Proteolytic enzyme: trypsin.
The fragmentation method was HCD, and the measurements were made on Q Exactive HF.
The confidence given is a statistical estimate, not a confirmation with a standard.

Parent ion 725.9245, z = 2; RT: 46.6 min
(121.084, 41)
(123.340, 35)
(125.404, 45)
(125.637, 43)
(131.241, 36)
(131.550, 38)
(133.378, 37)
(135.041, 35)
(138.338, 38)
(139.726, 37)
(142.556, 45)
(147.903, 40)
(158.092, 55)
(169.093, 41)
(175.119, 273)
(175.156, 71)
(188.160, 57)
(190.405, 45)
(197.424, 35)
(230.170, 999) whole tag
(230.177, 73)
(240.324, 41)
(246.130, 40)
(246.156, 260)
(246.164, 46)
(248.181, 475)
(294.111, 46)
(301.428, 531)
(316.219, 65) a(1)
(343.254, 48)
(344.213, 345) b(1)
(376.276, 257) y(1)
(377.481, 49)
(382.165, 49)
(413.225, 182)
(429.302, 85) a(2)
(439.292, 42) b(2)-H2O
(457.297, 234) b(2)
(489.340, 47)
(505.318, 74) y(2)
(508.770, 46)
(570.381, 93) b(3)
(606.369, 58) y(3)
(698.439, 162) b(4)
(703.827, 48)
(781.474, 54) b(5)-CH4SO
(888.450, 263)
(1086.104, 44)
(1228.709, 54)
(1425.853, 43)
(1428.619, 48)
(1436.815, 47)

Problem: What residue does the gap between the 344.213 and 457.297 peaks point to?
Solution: The observed gap, 113.084, agrees with the residue mass of leucine or isoleucine (L/I), 113.084.

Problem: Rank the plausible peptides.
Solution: (tmt)-NLLQM(ox)TEK(tmt)
Certainty: firm, 99%
Alternatives: none close

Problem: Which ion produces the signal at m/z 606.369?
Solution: Assignment for m/z 606.369: y(3), i.e. the last 3 residues (TEK), charge 1+.

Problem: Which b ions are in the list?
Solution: b1, b2, b3 and b4.